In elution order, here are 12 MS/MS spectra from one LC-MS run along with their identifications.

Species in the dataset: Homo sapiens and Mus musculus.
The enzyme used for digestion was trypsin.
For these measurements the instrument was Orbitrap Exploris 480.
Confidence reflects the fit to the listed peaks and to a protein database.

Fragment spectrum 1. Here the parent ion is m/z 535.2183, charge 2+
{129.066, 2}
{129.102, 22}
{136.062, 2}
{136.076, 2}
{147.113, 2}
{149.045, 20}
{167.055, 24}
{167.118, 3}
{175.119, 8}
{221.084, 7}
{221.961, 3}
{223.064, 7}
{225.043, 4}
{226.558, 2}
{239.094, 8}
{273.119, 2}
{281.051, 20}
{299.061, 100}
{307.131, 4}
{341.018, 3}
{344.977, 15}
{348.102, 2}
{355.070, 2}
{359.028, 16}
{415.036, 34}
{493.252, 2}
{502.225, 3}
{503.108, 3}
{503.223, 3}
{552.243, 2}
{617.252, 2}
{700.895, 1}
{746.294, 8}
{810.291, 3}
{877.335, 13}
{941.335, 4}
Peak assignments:
- 175.119: y(1)+
- 810.291: y(6)+
- 941.335: y(7)+
- 273.119: y(2)-NH3+
- 502.225: y(4)-CH4SO+
- 617.252: y(5)-CH4SO+
- 746.294: y(6)-CH4SO+
- 877.335: y(7)-CH4SO+
- 503.223: p-CH4SO++
Likeliest peptide: KMEDEM[Oxidation]DR, 85%
Mods: oxidation on M6 | Chemical formula: C40H68N12O18S2 | Matched intensity: 13% | Precursor neutral mass: 1068.422 Da | Order not fixed by the main ion series: E3-D7

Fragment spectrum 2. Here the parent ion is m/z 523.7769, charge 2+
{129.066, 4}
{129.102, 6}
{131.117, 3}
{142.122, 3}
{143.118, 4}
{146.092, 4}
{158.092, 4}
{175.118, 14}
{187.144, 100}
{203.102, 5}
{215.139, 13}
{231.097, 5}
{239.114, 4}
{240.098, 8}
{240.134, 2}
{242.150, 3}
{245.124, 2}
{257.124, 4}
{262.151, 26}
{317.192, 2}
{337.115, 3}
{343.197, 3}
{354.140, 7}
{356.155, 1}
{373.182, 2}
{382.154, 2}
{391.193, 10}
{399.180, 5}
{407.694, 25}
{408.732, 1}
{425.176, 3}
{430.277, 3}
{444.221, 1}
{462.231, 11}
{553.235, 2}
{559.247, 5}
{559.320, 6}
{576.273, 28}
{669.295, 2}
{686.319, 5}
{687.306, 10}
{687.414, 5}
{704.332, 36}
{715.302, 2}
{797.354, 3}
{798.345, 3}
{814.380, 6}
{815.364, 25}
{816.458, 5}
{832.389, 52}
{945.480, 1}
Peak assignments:
- 175.118: y(1)+
- 317.192: y(3)+
- 430.277: y(4)+
- 559.320: y(5)+
- 687.414: y(6)+
- 816.458: y(7)+
- 408.732: y(7)++
- 231.097: b(2)+
- 158.092: y(1)-NH3+
- 203.102: a(2)+
Likeliest peptide: TEEKEIAAR, 90%
Mods: none | Chemical formula: C43H75N13O17 | Matched intensity: 10% | Precursor neutral mass: 1045.539 Da | Order not fixed by the main ion series: T1-E2
Looks chimeric with: TLQQNAESR, charge 2, m/z 523.76; its peaks: b(2)+ 215.139, y(2)+ 262.151, b(3)+ 343.197, y(3)+ 391.193, y(4)+ 462.231, y(5)+ 576.273, y(6)+ 704.332, y(7)+ 832.389, y(8)+ 945.480

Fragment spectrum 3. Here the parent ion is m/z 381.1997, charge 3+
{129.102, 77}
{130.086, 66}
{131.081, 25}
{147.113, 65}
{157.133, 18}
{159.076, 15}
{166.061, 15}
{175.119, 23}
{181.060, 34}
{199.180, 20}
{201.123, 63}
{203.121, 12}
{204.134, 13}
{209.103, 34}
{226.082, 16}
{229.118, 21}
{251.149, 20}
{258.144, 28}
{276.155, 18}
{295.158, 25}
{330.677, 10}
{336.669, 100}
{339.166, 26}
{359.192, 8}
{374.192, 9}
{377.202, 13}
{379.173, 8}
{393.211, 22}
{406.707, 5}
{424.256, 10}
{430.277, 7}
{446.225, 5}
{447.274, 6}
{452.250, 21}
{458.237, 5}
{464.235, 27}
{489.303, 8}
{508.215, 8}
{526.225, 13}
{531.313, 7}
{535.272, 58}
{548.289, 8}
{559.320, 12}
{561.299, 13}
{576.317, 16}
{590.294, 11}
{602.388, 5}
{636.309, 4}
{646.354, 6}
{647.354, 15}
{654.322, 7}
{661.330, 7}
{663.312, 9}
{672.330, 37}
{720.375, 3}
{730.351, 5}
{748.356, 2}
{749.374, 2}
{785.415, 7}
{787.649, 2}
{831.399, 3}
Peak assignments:
- 147.113: y(1)+
- 276.155: y(2)+
- 377.202: y(3)+
- 464.235: y(4)+
- 535.272: y(5)+
- 672.330: y(6)+
- 336.669: y(6)++
- 785.415: y(7)+
- 393.211: y(7)++
- 129.102: y(1)-H2O+
- 130.086: y(1)-NH3+
- 258.144: y(2)-H2O+
- 359.192: y(3)-H2O+
- 446.225: y(4)-H2O+
- 654.322: y(6)-H2O+
- 226.082: b(2)-H2O+
- 339.166: b(3)-H2O+
- 452.250: b(4)-H2O+
- 590.294: b(5)-NH3+
- 295.158: b(5)-H2O++
- 661.330: b(6)-NH3+
- 330.677: b(6)-H2O++
- 748.356: b(7)-NH3+
- 374.192: b(7)-H2O++
- 131.081: int. AS-CO
- 159.076: int. AS
- 201.123: int. DL-CO
- 209.103: int. HA
- 229.118: int. DL
- 251.149: int. IH
Likeliest peptide: QDLIHASTEK, 99%
Mods: none | Chemical formula: C48H80N14O18 | Matched intensity: 73% | Precursor neutral mass: 1140.577 Da | Order not fixed by the main ion series: Q1-L3

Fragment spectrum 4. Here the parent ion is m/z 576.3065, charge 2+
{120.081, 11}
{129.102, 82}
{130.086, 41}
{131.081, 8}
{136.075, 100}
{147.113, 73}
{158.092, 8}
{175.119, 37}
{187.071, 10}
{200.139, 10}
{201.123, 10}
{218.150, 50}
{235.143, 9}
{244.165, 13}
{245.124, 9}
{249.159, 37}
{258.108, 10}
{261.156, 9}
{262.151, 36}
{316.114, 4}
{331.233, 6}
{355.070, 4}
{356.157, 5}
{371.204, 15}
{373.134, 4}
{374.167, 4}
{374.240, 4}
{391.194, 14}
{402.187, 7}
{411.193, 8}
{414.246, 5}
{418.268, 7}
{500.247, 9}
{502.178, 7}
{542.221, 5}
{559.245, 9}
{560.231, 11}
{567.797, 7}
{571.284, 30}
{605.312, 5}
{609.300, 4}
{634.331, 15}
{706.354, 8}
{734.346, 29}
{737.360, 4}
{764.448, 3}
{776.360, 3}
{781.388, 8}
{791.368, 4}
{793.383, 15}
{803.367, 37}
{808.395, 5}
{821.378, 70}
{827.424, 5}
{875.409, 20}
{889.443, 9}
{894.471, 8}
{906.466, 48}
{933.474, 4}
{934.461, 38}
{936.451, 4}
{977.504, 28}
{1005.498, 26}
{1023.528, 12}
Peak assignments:
- 147.113: y(1)+
- 218.150: y(2)+
- 331.233: y(3)+
- 418.268: y(4)+
- 371.204: b(3)+
- 500.247: b(4)+
- 571.284: b(5)+
- 734.346: b(6)+
- 821.378: b(7)+
- 411.193: b(7)++
- 934.461: b(8)+
- 1005.498: b(9)+
- 129.102: y(1)-H2O+
- 130.086: y(1)-NH3+
- 200.139: y(2)-H2O+
- 201.123: y(2)-NH3+
- 803.367: b(7)-H2O+
- 402.187: b(7)-H2O++
- 706.354: a(6)+
- 793.383: a(7)+
- 906.466: a(8)+
- 977.504: a(9)+
- 567.797: p-NH3++
- 316.114: int. DEA
- 136.075: immonium Y
Likeliest peptide: RVDEAYSLAK, 99%
Mods: none | Chemical formula: C50H82N14O17 | Matched intensity: 67% | Protein's organism: Homo sapiens | Precursor neutral mass: 1150.598 Da | Order not fixed by the main ion series: R1-D3

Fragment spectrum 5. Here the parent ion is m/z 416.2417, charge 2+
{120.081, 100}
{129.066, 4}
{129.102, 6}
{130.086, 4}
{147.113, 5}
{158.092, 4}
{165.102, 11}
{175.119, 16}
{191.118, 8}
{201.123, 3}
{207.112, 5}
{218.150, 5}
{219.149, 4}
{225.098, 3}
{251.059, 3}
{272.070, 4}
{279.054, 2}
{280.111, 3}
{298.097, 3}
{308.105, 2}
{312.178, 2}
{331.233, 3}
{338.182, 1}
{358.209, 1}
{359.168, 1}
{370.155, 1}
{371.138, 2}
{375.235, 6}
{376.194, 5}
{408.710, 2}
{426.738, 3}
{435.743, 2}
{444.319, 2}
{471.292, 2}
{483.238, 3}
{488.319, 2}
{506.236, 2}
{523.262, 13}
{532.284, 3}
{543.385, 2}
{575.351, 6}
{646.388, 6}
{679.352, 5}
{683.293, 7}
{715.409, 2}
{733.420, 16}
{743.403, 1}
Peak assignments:
- 147.113: y(1)+
- 218.150: y(2)+
- 331.233: y(3)+
- 444.319: y(4)+
- 543.385: y(5)+
- 129.102: y(1)-H2O+
- 130.086: y(1)-NH3+
- 201.123: y(2)-NH3+
- 272.070: b(2)-NH3+
- 370.155: b(3)-H2O+
- 371.138: b(3)-NH3+
- 483.238: b(4)-H2O+
Likeliest peptide: QC[Carbamidomethyl]VLLAK, 90%
Mods: carbamidomethylation on C2 | Chemical formula: C36H66N10O10S | Matched intensity: 13% | Precursor neutral mass: 830.469 Da | Order not fixed by the main ion series: Q1-C2
Looks chimeric with: FAC[Carbamidomethyl]HSASLTVR, charge 3, m/z 416.88; its peaks: y(1)+ 175.119, y(3)+ 375.235, y(4)+ 488.319, y(5)+ 575.351, y(6)+ 646.388, y(7)+ 733.420

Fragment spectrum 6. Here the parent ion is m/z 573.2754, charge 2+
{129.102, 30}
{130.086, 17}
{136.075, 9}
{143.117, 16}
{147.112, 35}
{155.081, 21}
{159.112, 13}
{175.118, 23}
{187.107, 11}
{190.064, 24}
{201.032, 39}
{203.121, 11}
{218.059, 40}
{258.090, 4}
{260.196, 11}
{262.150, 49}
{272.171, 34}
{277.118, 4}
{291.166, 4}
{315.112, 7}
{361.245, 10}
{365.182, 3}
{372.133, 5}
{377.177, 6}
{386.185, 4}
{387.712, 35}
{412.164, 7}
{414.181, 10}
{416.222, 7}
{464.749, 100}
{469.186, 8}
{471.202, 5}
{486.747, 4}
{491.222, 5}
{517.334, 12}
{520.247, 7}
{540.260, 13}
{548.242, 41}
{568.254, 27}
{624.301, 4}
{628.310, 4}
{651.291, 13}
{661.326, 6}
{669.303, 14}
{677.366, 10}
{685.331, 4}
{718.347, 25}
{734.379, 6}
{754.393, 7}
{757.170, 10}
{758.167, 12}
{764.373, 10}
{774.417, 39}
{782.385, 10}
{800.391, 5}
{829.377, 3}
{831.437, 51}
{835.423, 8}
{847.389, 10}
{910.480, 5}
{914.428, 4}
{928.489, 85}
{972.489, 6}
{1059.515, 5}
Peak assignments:
- 147.112: y(1)+
- 260.196: y(2)+
- 361.245: y(3)+
- 517.334: y(5)+
- 677.366: y(6)+
- 774.417: y(7)+
- 387.712: y(7)++
- 831.437: y(8)+
- 416.222: y(8)++
- 928.489: y(9)+
- 464.749: y(9)++
- 218.059: b(2)+
- 315.112: b(3)+
- 372.133: b(4)+
- 469.186: b(5)+
- 129.102: y(1)-H2O+
- 130.086: y(1)-NH3+
- 910.480: y(9)-H2O+
- 190.064: a(2)+
- 155.081: int. PG
- 258.090: int. C[Carbamidomethyl]P
- 412.164: int. C[Carbamidomethyl]PGP
- 414.181: int. PC[Carbamidomethyl]GV
- 568.254: int. PGPC[Carbamidomethyl]GV
- 628.310: int. PC[Carbamidomethyl]GVTL
Likeliest peptide: GC[Carbamidomethyl]PGPC[Carbamidomethyl]GVTLK, 99%
Mods: carbamidomethylation on C2 and carbamidomethylation on C6 | Chemical formula: C47H80N14O15S2 | Matched intensity: 57% | Protein's organism: Homo sapiens | Precursor neutral mass: 1144.536 Da | Order not fixed by the main ion series: G1-C2, G7-V8

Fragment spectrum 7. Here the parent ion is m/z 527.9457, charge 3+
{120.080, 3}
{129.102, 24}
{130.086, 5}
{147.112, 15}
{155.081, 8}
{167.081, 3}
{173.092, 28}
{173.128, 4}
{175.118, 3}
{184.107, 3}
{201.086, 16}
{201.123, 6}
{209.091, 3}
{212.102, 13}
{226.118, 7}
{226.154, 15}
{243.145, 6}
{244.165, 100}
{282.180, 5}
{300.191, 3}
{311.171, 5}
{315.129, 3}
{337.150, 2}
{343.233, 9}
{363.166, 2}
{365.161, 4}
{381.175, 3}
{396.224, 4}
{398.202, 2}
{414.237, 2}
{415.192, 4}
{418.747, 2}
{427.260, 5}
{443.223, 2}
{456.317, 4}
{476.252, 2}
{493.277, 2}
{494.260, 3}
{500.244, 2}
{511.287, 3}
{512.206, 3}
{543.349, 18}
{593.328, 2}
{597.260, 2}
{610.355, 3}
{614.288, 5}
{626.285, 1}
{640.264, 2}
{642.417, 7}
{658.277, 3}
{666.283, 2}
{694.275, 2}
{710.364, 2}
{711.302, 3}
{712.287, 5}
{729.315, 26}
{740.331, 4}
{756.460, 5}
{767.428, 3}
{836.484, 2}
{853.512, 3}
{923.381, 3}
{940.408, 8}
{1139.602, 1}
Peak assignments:
- 147.112: y(1)+
- 244.165: y(2)+
- 343.233: y(3)+
- 456.317: y(4)+
- 543.349: y(5)+
- 642.417: y(6)+
- 756.460: y(7)+
- 853.512: y(8)+
- 427.260: y(8)++
- 1139.602: y(11)+
- 201.086: b(2)+
- 315.129: b(3)+
- 443.223: b(4)+
- 500.244: b(5)+
- 614.288: b(6)+
- 729.315: b(7)+
- 365.161: b(7)++
- 940.408: b(9)+
- 129.102: y(1)-H2O+
- 130.086: y(1)-NH3+
- 226.154: y(2)-H2O+
- 836.484: y(8)-NH3+
- 418.747: y(8)-NH3++
- 597.260: b(6)-NH3+
- 711.302: b(7)-H2O+
- 712.287: b(7)-NH3+
- 923.381: b(9)-NH3+
- 173.092: a(2)+
- 173.128: int. SL-CO
- 184.107: int. PN-CO
- 201.123: int. SL
- 212.102: int. PN
- 243.145: int. NK
- 282.180: int. VSL-H2O
- 300.191: int. VSL
- 311.171: int. PNV
- 398.202: int. PNVS
- 415.192: int. KGND
- 511.287: int. PNVSL
- 610.355: int. PNVSLV
Likeliest peptide: AENKGNDPNVSLVPK, 99%
Mods: none | Chemical formula: C67H112N20O24 | Matched intensity: 84% | Precursor neutral mass: 1580.815 Da | Order not fixed by the main ion series: A1-E2

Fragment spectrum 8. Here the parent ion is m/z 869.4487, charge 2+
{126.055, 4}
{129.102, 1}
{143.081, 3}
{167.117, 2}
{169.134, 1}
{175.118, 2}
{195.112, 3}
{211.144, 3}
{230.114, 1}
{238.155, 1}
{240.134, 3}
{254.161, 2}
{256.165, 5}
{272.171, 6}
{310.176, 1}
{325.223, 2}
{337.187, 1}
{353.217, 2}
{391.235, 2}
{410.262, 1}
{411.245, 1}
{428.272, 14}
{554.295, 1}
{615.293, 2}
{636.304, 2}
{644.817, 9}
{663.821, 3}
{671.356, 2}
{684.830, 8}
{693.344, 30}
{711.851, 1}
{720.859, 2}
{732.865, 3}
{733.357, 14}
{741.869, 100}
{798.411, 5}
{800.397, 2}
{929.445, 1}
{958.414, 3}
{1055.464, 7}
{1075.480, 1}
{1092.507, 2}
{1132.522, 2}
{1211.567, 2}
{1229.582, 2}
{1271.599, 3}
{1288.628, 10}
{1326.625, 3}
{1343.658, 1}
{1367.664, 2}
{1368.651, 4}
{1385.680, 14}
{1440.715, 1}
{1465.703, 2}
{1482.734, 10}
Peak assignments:
- 175.118: y(1)+
- 272.171: y(2)+
- 428.272: y(3)+
- 671.356: y(5)+
- 800.397: y(6)+
- 929.445: y(7)+
- 1092.507: y(8)+
- 1288.628: y(10)+
- 644.817: y(10)++
- 1385.680: y(11)+
- 693.344: y(11)++
- 1482.734: y(12)+
- 741.869: y(12)++
- 798.411: y(13)++
- 143.081: b(2)+
- 256.165: b(3)+
- 353.217: b(4)+
- 254.161: y(2)-H2O+
- 410.262: y(3)-H2O+
- 411.245: y(3)-NH3+
- 1075.480: y(8)-NH3+
- 1271.599: y(10)-NH3+
- 636.304: y(10)-NH3++
- 1367.664: y(11)-H2O+
- 1368.651: y(11)-NH3+
- 684.830: y(11)-NH3++
- 1465.703: y(12)-NH3+
- 732.865: y(12)-H2O++
- 733.357: y(12)-NH3++
- 238.155: b(3)-H2O+
- 325.223: a(4)+
- 167.117: int. PP-CO
- 195.112: int. PP
- 211.144: int. IP
- 391.235: int. PPPV
- 554.295: int. PPPVY
Likeliest peptide: AAIPPPVYEEQDRPR, 99%
Mods: none | Chemical formula: C77H120N22O24 | Matched intensity: 87% | Protein's organism: Homo sapiens | Precursor neutral mass: 1736.883 Da | Order not fixed by the main ion series: P6-V7, Q11-D12

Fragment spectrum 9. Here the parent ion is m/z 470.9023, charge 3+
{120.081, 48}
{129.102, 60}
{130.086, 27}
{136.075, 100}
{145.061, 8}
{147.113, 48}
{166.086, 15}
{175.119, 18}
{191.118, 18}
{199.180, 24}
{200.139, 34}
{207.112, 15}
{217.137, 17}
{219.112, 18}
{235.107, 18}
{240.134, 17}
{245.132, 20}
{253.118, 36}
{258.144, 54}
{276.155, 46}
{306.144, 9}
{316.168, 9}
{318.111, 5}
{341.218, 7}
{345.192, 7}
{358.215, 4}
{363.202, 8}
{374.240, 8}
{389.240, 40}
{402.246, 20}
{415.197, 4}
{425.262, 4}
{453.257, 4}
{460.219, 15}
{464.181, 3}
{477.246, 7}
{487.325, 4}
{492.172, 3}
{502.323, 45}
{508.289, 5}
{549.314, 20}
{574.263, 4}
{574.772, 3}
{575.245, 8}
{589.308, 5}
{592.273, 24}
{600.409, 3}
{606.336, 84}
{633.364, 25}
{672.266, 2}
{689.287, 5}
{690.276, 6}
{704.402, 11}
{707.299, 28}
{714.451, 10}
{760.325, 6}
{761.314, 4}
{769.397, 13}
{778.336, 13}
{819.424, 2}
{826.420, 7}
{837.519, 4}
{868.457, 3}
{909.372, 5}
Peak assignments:
- 147.113: y(1)+
- 276.155: y(2)+
- 389.240: y(3)+
- 502.323: y(4)+
- 633.364: y(5)+
- 704.402: y(6)+
- 819.424: y(7)+
- 363.202: b(3)+
- 477.246: b(4)+
- 592.273: b(5)+
- 707.299: b(6)+
- 778.336: b(7)+
- 909.372: b(8)+
- 129.102: y(1)-H2O+
- 130.086: y(1)-NH3+
- 258.144: y(2)-H2O+
- 345.192: b(3)-H2O+
- 460.219: b(4)-NH3+
- 574.263: b(5)-H2O+
- 575.245: b(5)-NH3+
- 689.287: b(6)-H2O+
- 690.276: b(6)-NH3+
- 760.325: b(7)-H2O+
- 761.314: b(7)-NH3+
- 207.112: int. SF-CO
- 217.137: int. ML-CO
- 235.107: int. SF
- 245.132: int. ML
- 316.168: int. AML
- 318.111: int. DAM
- 358.215: int. MLI
- 492.172: int. FNDD
- 120.081: immonium F
Likeliest peptide: KSFNDDAMLIEK, 99%
Mods: none | Chemical formula: C61H99N15O21S | Matched intensity: 55% | Precursor neutral mass: 1409.685 Da | Order not fixed by the main ion series: K1-F3

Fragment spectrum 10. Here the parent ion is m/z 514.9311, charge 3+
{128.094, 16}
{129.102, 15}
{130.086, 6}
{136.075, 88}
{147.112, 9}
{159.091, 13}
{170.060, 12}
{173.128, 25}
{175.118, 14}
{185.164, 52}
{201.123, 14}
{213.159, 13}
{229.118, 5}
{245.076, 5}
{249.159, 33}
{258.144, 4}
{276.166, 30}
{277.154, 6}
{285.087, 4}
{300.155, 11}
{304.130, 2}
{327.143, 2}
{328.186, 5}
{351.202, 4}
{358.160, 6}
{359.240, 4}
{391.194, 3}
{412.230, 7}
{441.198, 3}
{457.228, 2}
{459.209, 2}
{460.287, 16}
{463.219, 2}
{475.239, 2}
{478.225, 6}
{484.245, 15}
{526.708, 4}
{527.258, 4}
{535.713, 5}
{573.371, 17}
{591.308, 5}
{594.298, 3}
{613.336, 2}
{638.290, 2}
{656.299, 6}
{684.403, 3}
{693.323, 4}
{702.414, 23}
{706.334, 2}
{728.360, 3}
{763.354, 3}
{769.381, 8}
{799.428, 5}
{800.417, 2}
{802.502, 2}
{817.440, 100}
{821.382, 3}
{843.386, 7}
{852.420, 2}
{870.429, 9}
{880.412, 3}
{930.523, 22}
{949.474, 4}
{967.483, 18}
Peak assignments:
- 147.112: y(1)+
- 412.230: y(3)+
- 527.258: y(4)+
- 656.299: y(5)+
- 769.381: y(6)+
- 870.429: y(7)+
- 967.483: y(8)+
- 484.245: y(8)++
- 277.154: b(2)+
- 463.219: b(4)+
- 129.102: y(1)-H2O+
- 130.086: y(1)-NH3+
- 258.144: y(2)-NH3+
- 638.290: y(5)-H2O+
- 852.420: y(7)-H2O+
- 949.474: y(8)-H2O+
- 475.239: y(8)-H2O++
- 249.159: a(2)+
- 300.155: int. LAD
- 358.160: int. LED
- 459.209: int. TLED
- 693.323: int. PTLEDH
- 136.075: immonium Y
Likeliest peptide: YLADLPTLEDHQK, 99%
Mods: none | Chemical formula: C69H107N17O23 | Matched intensity: 36% | Precursor neutral mass: 1541.771 Da | Order not fixed by the main ion series: Y1-L2, A3-D4, H11-Q12
Looks chimeric with: VLDELTLAR, charge 2, m/z 515.30; its peaks: y(1)+ 175.118, b(2)+ 213.159, b(3)+ 328.186, y(3)+ 359.240, b(4)+ 457.228, y(4)+ 460.287, y(5)+ 573.371, y(6)+ 702.414, y(7)+ 817.440, y(8)+ 930.523

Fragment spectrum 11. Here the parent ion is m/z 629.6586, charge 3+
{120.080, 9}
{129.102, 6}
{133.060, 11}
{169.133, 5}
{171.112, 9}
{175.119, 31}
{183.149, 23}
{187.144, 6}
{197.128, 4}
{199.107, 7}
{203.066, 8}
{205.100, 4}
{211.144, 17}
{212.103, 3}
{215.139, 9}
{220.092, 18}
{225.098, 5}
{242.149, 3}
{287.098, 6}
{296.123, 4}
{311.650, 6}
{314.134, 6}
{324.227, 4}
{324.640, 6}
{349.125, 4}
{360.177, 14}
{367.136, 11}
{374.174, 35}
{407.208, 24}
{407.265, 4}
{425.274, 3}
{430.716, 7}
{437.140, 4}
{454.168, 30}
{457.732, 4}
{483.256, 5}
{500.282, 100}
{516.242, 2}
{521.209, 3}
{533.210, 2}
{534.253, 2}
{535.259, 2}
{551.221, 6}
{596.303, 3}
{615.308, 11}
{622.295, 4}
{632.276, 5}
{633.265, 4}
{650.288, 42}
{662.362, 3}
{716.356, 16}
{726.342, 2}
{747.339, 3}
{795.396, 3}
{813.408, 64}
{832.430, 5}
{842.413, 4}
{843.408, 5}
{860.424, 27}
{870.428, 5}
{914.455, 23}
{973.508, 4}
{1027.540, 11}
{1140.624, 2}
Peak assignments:
- 175.119: y(1)+
- 500.282: y(4)+
- 615.308: y(5)+
- 716.356: y(6)+
- 813.408: y(7)+
- 407.208: y(7)++
- 914.455: y(8)+
- 457.732: y(8)++
- 1027.540: y(9)+
- 1140.624: y(10)+
- 367.136: b(3)+
- 454.168: b(4)+
- 551.221: b(5)+
- 650.288: b(6)+
- 747.339: b(7)+
- 374.174: b(7)++
- 860.424: b(8)+
- 430.716: b(8)++
- 973.508: b(9)+
- 483.256: y(4)-NH3+
- 795.396: y(7)-H2O+
- 349.125: b(3)-H2O+
- 437.140: b(4)-NH3+
- 533.210: b(5)-H2O+
- 632.276: b(6)-H2O+
- 633.265: b(6)-NH3+
- 842.413: b(8)-H2O+
- 622.295: a(6)+
- 832.430: a(8)+
- 169.133: int. PV-CO
- 171.112: int. TP-CO
- 183.149: int. PI-CO
- 187.144: int. IT-CO
- 197.128: int. PV
- 199.107: int. TP
- 211.144: int. PI
- 215.139: int. IT
- 225.098: int. HS
- 296.123: int. PTD-H2O
- 314.134: int. PTD
- 324.227: int. PII
- 407.265: int. PVPI
- 425.274: int. PIIT
Likeliest peptide: DNHSPVPIITPTDPIDR, 99%
Mods: none | Chemical formula: C82H131N23O28 | Matched intensity: 83% | Protein's organism: Homo sapiens | Precursor neutral mass: 1885.954 Da | Order not fixed by the main ion series: D1-H3, P14-D16

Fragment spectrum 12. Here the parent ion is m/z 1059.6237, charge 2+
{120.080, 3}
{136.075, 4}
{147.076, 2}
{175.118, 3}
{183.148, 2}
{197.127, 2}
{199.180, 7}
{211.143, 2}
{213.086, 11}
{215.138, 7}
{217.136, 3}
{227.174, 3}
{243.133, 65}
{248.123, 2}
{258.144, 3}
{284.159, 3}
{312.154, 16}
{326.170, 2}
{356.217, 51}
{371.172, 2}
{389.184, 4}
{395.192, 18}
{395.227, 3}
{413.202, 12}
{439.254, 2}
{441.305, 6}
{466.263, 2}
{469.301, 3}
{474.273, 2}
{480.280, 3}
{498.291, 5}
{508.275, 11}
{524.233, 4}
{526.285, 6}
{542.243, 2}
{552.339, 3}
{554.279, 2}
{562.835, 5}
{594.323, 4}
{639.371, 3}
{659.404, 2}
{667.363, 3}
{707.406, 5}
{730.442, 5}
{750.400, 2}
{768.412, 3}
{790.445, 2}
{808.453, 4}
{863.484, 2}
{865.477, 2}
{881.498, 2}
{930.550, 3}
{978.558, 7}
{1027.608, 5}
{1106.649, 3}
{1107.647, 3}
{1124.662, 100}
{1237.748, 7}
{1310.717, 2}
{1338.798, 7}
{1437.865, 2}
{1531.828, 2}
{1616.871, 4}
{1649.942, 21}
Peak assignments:
- 659.404: y(6)+
- 730.442: y(7)+
- 930.550: y(9)+
- 1027.608: y(10)+
- 1124.662: y(11)+
- 562.835: y(11)++
- 1237.748: y(12)+
- 1338.798: y(13)+
- 1437.865: y(14)+
- 1649.942: y(16)+
- 243.133: b(2)+
- 356.217: b(3)+
- 469.301: b(4)+
- 881.498: b(8)+
- 1106.649: y(11)-H2O+
- 1107.647: y(11)-NH3+
- 863.484: b(8)-H2O+
- 215.138: a(2)+
- 441.305: a(4)+
- 183.148: int. IP-CO
- 199.180: int. LI-CO
- 211.143: int. IP
- 213.086: int. PD
- 227.174: int. LI
- 312.154: int. PDV
- 326.170: int. IPD
- 395.227: int. IPPS
- 413.202: int. PDVT
- 439.254: int. LIPD
- 466.263: int. PPSIA
- 526.285: int. PDVTI
- 594.323: int. PPSIAQ
Likeliest peptide: LELIPDVTIPPSIAQLTGLK, 99%
Mods: none | Chemical formula: C98H168N22O29 | Matched intensity: 76% | Precursor neutral mass: 2117.233 Da | Order not fixed by the main ion series: L1-E2, P5-D6, S12-I13, Q15-K20